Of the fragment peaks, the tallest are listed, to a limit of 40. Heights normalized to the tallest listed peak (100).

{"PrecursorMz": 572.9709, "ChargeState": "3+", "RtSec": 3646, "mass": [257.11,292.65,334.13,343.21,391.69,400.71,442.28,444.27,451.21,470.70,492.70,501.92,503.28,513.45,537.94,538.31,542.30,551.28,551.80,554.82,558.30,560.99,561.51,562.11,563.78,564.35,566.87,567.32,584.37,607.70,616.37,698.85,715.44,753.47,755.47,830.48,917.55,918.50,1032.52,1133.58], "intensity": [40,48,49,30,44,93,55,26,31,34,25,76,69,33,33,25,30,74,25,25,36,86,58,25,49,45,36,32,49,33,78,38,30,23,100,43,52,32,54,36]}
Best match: (tmtpro)-HAATDSDVLWAAR
Probability correct: 0.99
Elemental formula: C69[13C]7H118N20[15N]2O23
Matched intensity: 54%
Fragment assignments:
| m/z | ion |
|---|---|
| 503.28 | y4 |
| 616.37 | y5 |
| 715.44 | y6 |
| 830.48 | y7 |
| 917.55 | y8 |
| 1032.52 | y9 |
| 1133.58 | y10 |
| 442.28 | b1 |
| 513.45 | b2 |
| 257.11 | b2(2+) |
| 584.37 | b3 |
| 292.65 | b3(2+) |
| 343.21 | b4(2+) |
| 400.71 | b5(2+) |
| 444.27 | b6(2+) |
| 501.92 | b7(2+) |
| 551.28 | b8(2+) |
| 607.70 | b9(2+) |
| 492.70 | b7-18(2+) |
| 918.50 | y8 iso1 |

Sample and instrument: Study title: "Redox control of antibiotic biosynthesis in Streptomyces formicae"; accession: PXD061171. This sample is of Streptomyces formicae origin. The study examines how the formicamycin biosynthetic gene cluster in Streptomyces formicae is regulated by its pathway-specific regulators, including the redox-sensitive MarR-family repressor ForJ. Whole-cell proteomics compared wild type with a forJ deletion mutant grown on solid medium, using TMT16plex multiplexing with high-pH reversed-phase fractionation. The sample: material: whole-cell biomass; medium: SFM agar; time: 5 days growth. Cleavage enzyme: trypsin. Data were collected with CID fragmentation on Orbitrap Eclipse. Fragments were measured at unit resolution, so match them within 0.5 m/z.